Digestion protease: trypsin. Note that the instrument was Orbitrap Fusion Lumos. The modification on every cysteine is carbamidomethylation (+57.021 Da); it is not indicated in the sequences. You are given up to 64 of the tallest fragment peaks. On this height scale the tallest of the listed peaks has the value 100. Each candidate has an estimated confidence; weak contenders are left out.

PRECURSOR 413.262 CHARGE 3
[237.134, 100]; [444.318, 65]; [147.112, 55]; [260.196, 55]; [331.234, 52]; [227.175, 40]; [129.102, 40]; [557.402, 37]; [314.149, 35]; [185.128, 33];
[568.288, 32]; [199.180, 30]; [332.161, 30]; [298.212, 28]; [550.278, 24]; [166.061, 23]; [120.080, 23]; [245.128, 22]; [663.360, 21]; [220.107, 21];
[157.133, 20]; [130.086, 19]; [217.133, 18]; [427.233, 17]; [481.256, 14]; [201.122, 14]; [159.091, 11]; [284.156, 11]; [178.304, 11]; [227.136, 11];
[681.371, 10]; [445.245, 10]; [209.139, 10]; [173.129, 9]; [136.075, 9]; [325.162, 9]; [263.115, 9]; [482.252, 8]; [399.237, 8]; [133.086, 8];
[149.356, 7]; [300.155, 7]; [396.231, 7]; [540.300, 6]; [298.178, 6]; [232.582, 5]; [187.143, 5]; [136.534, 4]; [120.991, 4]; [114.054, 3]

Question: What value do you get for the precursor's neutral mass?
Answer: The expression (m/z − 1.00728) × 3 evaluates to 1236.764 Da.

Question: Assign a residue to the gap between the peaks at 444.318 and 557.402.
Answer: Subtraction gives 113.084, which matches the residue mass of leucine or isoleucine (L/I) (113.084).

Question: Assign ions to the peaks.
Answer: [(147.112, "y1"), (260.196, "y2"), (331.234, "y3"), (444.318, "y4"), (557.402, "y5"), (237.134, "b2"), (481.256, "b4"), (568.288, "b5"), (681.371, "b6"), (129.102, "y1-H2O"), (130.086, "y1-NH3"), (550.278, "b5-H2O"), (663.360, "b6-H2O"), (209.139, "a2"), (157.133, "LA-CO internal"), (173.129, "SI-CO internal"), (185.128, "LA internal"), (199.180, "IL-CO internal"), (201.122, "SI internal"), (217.133, "PF-CO internal"), (227.175, "IL internal"), (245.128, "PF internal"), (298.212, "LLA internal"), (314.149, "PFS-H2O internal"), (332.161, "PFS internal"), (445.245, "PFSI internal"), (120.080, "imm. F")]

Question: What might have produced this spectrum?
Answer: VHPFSILLALK
Confidence: 99%
Runners-up: none close

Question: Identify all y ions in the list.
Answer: y1, y2, y3, y4 and y5.

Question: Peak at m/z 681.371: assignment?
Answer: m/z 681.371 is assigned as b6, that is, the first 6 residues (VHPFSI), charge 1+.

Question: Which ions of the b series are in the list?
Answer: b2, b4, b5 and b6.

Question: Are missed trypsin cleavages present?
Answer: Zero.